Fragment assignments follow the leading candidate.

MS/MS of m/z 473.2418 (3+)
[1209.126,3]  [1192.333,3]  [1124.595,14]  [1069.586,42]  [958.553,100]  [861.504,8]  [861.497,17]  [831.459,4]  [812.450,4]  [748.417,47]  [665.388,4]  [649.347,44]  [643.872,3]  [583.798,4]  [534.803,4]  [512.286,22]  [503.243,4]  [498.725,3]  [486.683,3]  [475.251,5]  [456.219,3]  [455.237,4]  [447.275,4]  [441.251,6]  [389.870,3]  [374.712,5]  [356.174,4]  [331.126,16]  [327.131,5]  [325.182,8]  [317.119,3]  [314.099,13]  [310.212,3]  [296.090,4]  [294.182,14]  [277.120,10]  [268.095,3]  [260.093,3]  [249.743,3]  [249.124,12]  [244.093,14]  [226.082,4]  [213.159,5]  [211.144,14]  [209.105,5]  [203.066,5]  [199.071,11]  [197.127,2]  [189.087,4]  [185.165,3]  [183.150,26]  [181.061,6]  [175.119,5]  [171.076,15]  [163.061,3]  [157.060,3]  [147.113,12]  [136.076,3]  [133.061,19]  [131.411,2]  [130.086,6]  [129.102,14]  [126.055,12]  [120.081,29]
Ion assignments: 147.11 -> y1 +K, 294.18 -> y2 +F, 441.25 -> y3 +F, 512.29 -> y4 +A, 649.35 -> y5 +H, 325.18 -> y5^2, 748.42 -> y6 +V, 374.71 -> y6^2, 861.50 -> y7 +L, 958.55 -> y8 +P, 129.10 -> y1-H2O, 130.09 -> y1-NH3, 1069.59 -> y9-NH3, 199.07 -> b2-H2O, 314.10 -> b3-H2O, 189.09 -> a2, 183.15 -> int(PL-CO), 185.17 -> int(LV-CO), 203.07 -> int(SD), 209.11 -> int(HA), 211.14 -> int(PL), 213.16 -> int(LV), 244.09 -> int(DQ), 310.21 -> int(PLV), 331.13 -> int(SDQ), 356.17 -> int(HAF), 447.28 -> int(PLVH), 455.24 -> int(VHAF), 503.24 -> int(HAFF), 120.08 -> immonium F
ID: ESDQPLVHAFFK (99%)
Modified residues: none
Theoretical neutral mass: 1416.7038 Da
Error: -0.1 ppm
Matched intensity: 73%
Backbone bonds with an ion: 8 of 11
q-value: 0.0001
Protein: U6 small nuclear RNA (adenine-(43)-N(6))-methyltransferase (LOC113499038, A0A7E5W3T1)
Organism: Trichoplusia ni
Measured neutral mass: 1416.704 Da

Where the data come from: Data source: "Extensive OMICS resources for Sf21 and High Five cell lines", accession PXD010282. The study covers Spodoptera frugiperda and Trichoplusia ni. Sample conditions: strain: High Five; material: cells; extract: tryptic peptides, high pH reversed-phase prefractionated; method: MaxQuant Andromeda peak list, HCD FTMS. Proteins were proteolysed with trypsin. Charge deconvolution was applied to those fragments whose charge was readable.